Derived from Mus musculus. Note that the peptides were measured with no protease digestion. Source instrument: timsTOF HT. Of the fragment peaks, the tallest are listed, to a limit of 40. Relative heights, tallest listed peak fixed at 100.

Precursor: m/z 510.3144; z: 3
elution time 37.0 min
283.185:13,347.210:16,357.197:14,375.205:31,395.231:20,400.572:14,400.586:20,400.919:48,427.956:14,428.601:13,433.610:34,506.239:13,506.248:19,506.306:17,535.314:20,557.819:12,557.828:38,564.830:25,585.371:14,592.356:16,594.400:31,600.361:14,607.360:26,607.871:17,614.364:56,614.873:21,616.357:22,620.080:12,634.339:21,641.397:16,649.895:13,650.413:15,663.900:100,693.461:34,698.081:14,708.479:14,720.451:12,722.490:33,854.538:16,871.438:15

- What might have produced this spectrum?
  (+42.01)-GKFMKPGKVVLVLA
Confidence in the match: very high

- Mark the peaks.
  a3 347.210
b3-H2O 357.197
b3 375.205
b4 506.239
b10++ 557.828
internal-PGKVVL 594.400
b11++ 614.364
b5 634.339
b12++ 663.900
b13++ 720.451